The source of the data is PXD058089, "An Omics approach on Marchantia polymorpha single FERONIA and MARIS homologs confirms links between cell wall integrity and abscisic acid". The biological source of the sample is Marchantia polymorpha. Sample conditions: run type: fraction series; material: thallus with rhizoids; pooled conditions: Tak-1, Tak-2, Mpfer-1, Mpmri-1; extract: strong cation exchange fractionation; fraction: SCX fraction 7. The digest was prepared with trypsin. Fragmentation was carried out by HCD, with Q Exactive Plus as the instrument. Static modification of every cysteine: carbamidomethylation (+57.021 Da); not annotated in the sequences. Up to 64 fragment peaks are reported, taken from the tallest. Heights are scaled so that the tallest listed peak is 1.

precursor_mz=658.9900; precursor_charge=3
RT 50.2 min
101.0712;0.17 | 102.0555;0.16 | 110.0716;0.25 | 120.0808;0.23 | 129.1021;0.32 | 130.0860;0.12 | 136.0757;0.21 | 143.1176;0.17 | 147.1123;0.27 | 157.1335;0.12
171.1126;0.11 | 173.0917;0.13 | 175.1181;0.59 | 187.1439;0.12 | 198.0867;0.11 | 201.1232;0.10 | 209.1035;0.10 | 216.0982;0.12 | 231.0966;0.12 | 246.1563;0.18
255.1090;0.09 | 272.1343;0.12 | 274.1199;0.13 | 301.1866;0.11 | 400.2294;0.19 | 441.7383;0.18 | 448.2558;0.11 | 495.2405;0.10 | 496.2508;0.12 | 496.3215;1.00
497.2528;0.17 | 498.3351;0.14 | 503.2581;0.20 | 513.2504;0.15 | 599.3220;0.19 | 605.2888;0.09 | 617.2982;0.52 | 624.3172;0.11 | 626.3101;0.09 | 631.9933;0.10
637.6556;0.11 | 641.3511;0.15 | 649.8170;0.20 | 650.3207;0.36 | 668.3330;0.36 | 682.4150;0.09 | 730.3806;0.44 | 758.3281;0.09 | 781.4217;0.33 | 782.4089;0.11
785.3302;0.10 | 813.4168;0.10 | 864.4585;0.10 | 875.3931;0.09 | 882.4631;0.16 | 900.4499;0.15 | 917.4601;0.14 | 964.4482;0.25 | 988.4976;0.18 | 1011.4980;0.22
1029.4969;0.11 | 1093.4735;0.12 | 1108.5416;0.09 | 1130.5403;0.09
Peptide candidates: {"DRPPTTLTESM[+15.9949]LNEQAR": "very strong, 99%"}
PTMs: oxidation on M11
Molecular formula: C80H135N25O31S
Error: +0.3 ppm
Intensity explained: 44%
Bonds covered: 10 of 16
Order not shown by the fragments: D1-R2, P3-T6, S10-M11, E14-Q15
Peaks accounted for:
y1: 175.1181
y5: 617.2982
y6: 730.3806
b6-H2O: 650.3207
b6: 668.3330
b7: 781.4217
y8: 964.4482
b9: 1011.4980
y4: 503.2581
b8²⁺: 441.7383
y2: 246.1563
immonium Q: 101.0712
b9-H2O²⁺: 497.2528
immonium E: 102.0555
b8: 882.4631
y8-CH4SO: 900.4499
b2: 272.1343
precursor-CH4SO³⁺: 637.6556
y9-CH4SO: 1029.4969
b8-H2O: 864.4585
y7-CH4SO: 813.4168
b2-NH3: 255.1090
y10-CH4SO: 1130.5403